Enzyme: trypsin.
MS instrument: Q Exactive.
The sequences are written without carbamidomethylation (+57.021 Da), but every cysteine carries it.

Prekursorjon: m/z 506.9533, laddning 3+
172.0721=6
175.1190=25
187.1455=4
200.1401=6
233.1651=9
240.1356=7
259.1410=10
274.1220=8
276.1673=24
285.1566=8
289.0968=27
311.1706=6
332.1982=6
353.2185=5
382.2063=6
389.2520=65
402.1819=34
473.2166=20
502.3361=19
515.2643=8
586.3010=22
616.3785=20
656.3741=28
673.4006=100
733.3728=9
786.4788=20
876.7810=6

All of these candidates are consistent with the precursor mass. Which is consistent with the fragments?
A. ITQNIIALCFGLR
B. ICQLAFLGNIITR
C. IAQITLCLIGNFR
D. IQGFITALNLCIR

Result: B, ICQLAFLGNIITR.

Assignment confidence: 0.99
Fragment matches: y6 at 673.4006 | y3 at 389.2520 | b3 at 402.1819 | y6-NH3 at 656.3741 | internal CQ at 289.0968 | y1 at 175.1190 | y2 at 276.1673 | b5 at 586.3010 | y7 at 786.4788 | internal CQLA at 473.2166 | y5 at 616.3785 | y4 at 502.3361 | y2-NH3 at 259.1410 | b6 at 733.3728 | b2 at 274.1220 | internal LGN at 285.1566 | b4 at 515.2643 | internal LAF at 332.1982 | internal GN at 172.0721